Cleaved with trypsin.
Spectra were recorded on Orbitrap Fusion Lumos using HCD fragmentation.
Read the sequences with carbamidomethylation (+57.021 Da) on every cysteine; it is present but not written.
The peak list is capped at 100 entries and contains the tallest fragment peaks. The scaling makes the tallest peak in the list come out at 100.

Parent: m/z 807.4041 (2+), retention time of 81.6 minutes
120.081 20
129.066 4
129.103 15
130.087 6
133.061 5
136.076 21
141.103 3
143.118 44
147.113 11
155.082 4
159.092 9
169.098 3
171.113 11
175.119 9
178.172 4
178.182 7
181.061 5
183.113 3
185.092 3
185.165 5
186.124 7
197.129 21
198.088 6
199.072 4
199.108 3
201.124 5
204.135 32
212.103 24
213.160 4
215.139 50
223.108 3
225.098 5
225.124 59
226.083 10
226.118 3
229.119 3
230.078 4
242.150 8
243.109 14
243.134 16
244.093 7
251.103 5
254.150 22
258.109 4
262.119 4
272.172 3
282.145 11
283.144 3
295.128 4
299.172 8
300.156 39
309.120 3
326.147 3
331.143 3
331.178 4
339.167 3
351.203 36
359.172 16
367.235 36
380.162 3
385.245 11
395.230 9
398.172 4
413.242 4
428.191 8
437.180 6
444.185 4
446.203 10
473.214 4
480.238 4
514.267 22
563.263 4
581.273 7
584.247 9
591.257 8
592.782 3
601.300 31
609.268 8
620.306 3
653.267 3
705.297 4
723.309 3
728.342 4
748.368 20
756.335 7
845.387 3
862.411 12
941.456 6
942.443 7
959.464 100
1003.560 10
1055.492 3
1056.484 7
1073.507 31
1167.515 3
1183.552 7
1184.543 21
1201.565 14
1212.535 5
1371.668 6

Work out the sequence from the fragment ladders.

With m/z 807.4041 and charge 2+, the precursor has a neutral mass of 1612.794 Da.

From a start of water plus a proton (19.018), the y ions read from the C-terminal end:
y1 147.113: +128.095 = K
y2 204.135: +57.022 = G
y3 351.203: +147.068 = F
y4 514.267: +163.064 = Y
y5 601.300: +87.033 = S
y6 748.368: +147.068 = F
y7 862.411: +114.043 = N
y8 959.464: +97.053 = P
y9 1073.507: +114.043 = N
y10 1201.565: +128.058 = Q
y12 1371.668: +170.103 = a gap consistent with A + V, or G + L/I
Remaining mass between the last y ion and MH+: 242.13 = a gap consistent with E + L/I, or K + N

b series | from N-terminus | start H+ (1.007):
b2 243.134: +242.127 = a gap consistent with E + L/I, or K + N
b3 300.156: +57.022 = G
b4 413.242: +113.086 = L/I

Reading, N- to C-terminus: <gap 242.127>GLQNPNFSYFGK (unresolved stretches are given as masses). Leu and Ile weigh the same, so both are written L.

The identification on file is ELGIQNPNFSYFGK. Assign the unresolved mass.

242.127 Da is EL, whose residues add up to 242.127.
Total: 1612.789 Da calculated, 1612.794 Da from the precursor.

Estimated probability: 99%
Labelled peaks: 147.11: y1, 204.14: y2, 351.20: y3, 514.27: y4, 601.30: y5, 748.37: y6, 862.41: y7, 959.46: y8, 480.24: y8 2+, 1073.51: y9, 1201.57: y10, 1371.67: y12, 243.13: b2, 300.16: b3, 413.24: b4, 129.10: y1-H2O, 130.09: y1-NH3, 186.12: y2-H2O, 845.39: y7-NH3, 941.46: y8-H2O, 942.44: y8-NH3, 1055.49: y9-H2O, 1056.48: y9-NH3, 1183.55: y10-H2O, 1184.54: y10-NH3, 225.12: b2-H2O, 282.15: b3-H2O, 395.23: b4-H2O, 215.14: a2, 385.25: a4, 143.12: int LG-CO, 171.11: int LG, 212.10: int NP, 223.11: int SY-CO, 242.15: int IQ, 243.11: int QN, 251.10: int SY, 262.12: int NF, 299.17: int GIQ, 326.15: int NPN, 359.17: int PNF, 380.16: int FSY-H2O, 398.17: int FSY, 446.20: int PNFS, 473.21: int NPNF, 609.27: int PNFSY, 756.34: int PNFSYF, 120.08: imm. F, 136.08: imm. Y